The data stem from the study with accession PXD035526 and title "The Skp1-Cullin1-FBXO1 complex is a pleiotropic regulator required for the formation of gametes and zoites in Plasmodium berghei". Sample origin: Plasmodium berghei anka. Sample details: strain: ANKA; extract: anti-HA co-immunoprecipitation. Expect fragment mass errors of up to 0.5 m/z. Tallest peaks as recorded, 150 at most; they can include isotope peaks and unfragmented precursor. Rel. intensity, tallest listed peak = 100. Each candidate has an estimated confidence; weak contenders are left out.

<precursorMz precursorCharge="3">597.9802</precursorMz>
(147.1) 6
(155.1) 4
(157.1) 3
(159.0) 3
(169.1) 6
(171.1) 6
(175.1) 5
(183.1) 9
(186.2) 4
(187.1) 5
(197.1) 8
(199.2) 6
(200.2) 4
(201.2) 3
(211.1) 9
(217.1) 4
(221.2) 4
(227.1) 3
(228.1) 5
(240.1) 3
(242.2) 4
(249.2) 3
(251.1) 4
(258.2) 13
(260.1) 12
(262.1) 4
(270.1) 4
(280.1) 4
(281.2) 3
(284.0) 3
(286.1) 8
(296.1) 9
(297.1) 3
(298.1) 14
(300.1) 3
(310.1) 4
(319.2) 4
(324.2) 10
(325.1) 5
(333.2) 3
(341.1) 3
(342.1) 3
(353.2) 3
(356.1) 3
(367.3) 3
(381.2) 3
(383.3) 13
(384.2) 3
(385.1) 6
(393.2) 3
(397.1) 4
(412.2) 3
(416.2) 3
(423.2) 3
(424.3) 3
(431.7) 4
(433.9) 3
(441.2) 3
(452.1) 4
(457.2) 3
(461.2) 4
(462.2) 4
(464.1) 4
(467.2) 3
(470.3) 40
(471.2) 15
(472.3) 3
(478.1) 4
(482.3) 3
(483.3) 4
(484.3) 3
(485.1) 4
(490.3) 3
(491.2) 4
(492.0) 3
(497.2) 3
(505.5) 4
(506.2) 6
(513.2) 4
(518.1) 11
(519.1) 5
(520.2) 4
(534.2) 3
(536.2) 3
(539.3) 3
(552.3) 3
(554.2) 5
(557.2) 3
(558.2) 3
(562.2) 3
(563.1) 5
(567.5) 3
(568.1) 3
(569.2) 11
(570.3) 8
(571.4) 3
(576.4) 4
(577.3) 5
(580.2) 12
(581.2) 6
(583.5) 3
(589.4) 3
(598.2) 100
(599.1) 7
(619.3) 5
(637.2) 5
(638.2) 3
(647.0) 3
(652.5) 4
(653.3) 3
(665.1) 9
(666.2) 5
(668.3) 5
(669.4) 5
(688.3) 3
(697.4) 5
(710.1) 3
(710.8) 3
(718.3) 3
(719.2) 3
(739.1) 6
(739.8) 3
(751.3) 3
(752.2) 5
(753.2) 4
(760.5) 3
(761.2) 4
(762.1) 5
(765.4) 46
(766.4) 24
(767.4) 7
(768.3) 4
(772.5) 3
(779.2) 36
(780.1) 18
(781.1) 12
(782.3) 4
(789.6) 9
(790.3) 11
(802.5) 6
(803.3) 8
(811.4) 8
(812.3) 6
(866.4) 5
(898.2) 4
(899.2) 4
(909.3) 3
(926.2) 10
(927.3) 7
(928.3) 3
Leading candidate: HC(+57.02)YGFNFTPVVPILK
How sure: 0.99
Runners-up: none in contention
Mods: carbamidomethylation on C2
Chemical formula: C86H126N20O20S
Calculated mass: 1790.9178 Da
Error: +0.5 ppm
Observed mass: 1790.919 Da
Order not fixed by the main ion series: H1-C2, P12-I13
Interpreted peaks: y1 +K 147.1 | y2 +L 260.1 | y4 +PI 470.3 | y5 +V 569.2 | y6 +V 668.3 | y7 +P 765.4 | y7++ 383.3 | y8 +T 866.4 | b2 +HC(+57.02) 298.1 | b3 +Y 461.2 | b4 +G 518.1 | b5 +F 665.1 | b6 +N 779.2 | b7 +F 926.2 | b6-H2O 761.2 | b6-NH3 762.1 | a2 270.1 | y4 isotope 471.2 | b4 isotope 519.1 | b5 isotope 666.2 | y7 isotope 766.4 | b6 isotope 780.1 | b7 isotope 927.3